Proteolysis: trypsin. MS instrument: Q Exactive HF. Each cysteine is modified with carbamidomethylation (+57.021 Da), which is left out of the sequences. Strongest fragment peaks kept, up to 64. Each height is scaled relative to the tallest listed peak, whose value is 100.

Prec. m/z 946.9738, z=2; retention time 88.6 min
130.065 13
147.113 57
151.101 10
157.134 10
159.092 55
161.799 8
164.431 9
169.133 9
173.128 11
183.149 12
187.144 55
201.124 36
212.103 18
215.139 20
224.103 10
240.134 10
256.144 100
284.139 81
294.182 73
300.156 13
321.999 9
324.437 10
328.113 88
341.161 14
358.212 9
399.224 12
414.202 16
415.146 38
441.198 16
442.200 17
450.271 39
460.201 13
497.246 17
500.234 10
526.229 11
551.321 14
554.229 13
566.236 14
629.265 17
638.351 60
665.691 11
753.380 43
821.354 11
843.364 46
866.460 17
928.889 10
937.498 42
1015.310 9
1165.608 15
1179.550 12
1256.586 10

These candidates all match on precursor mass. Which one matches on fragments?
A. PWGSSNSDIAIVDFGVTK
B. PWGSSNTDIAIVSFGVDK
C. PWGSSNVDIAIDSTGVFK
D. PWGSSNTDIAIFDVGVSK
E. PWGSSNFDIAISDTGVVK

C, which is PWGSSNVDIAIDSTGVFK.

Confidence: 0.99
Annotated peaks: [(147.113, "y1"), (159.092, "W immonium"), (256.144, "a2"), (284.139, "b2"), (294.182, "y2"), (300.156, "int. DIA"), (341.161, "b3"), (399.224, "int. VDIA"), (450.271, "y4"), (551.321, "y5"), (629.265, "b6"), (638.351, "y6"), (753.380, "y7"), (843.364, "b8"), (866.460, "y8"), (937.498, "y9"), (1165.608, "y11")]